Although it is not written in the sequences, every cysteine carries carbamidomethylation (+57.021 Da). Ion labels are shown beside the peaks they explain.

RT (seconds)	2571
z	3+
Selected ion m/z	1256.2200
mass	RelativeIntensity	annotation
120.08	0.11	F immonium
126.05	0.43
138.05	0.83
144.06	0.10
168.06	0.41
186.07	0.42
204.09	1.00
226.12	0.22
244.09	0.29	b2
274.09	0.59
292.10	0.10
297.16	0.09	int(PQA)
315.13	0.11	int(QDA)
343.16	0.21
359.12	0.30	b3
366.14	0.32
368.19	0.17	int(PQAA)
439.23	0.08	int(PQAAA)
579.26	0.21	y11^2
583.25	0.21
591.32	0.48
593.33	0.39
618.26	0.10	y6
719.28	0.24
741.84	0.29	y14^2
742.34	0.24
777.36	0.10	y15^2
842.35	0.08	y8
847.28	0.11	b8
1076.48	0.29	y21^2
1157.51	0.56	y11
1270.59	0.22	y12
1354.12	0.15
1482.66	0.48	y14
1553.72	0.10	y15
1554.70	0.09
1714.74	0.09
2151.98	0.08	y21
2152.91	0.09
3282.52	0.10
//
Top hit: DQDAGACEVNPLACLPQAAACAPDLPAFSHGGFSHN via the M+1 peak
Posterior probability: 60%
Also possible: DQDAGACEVN[Deamidated]PLACLPQAAACAPDLPAFSHGGFSHN (confidence 25%); anything else (confidence 15%)

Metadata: Origin (species): Homo sapiens. Sample conditions: material: urine; clinical group: healthy; extract: endogenous peptide fraction (ultrafiltrate); fraction: fraction 6; method: LC-MS/MS, Q Exactive. The peptide ions were fragmented by HCD.